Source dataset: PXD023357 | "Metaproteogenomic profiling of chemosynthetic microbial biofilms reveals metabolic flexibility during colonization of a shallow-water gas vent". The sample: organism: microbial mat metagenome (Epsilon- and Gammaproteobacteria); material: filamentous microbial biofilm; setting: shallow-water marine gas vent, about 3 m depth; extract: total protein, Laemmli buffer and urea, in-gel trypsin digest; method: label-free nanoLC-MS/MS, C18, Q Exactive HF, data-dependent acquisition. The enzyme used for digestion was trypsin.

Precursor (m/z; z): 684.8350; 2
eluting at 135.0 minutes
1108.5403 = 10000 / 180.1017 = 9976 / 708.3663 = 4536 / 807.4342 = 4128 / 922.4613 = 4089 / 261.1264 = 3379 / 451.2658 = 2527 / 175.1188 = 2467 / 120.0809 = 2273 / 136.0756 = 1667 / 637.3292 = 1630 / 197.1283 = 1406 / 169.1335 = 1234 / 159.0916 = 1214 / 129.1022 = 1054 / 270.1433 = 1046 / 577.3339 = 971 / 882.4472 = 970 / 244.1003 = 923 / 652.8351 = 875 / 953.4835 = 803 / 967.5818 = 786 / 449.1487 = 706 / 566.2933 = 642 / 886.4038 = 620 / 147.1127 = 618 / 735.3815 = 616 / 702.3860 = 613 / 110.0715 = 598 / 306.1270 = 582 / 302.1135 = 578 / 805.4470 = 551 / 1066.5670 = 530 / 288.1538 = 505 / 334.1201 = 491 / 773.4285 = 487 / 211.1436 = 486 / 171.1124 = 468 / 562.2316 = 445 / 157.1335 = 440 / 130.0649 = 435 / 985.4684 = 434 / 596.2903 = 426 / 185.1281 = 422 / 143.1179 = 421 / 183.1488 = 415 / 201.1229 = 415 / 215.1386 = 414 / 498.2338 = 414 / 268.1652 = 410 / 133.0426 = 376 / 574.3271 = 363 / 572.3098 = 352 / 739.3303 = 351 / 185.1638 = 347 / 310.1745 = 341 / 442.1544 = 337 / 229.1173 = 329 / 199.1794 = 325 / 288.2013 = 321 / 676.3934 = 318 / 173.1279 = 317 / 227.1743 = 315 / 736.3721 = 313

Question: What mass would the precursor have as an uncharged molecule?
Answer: 1367.655 Da; that is (m/z − 1.00728) times 2.

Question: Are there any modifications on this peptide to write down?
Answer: Yes; oxidation on M2.

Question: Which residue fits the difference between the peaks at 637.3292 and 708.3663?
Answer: They sit 71.0371 apart, and that matches alanine (A) (residue mass 71.0371).

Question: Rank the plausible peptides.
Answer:
1. LM[Oxidation]WDVAADYLR - near certain

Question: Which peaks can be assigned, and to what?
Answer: imm(Y) at 136.08, internal VA-CO at 143.12, imm(W) at 159.09, internal VA at 171.11, y(1) at 175.12, b(2)-CH4SO at 197.13, b(2) at 261.13, y(2) at 288.20, internal WD at 302.11, internal M[Oxidation]W-CO at 306.13, internal M[Oxidation]W at 334.12, internal M[Oxidation]WD at 449.15, y(3) at 451.27, b(4)-CH4SO at 498.23, b(4) at 562.23, y(4) at 566.29, y(5) at 637.33, parent-CH4SO²⁺ at 652.84, y(6) at 708.37, y(7) at 807.43, y(8) at 922.46, y(9) at 1108.54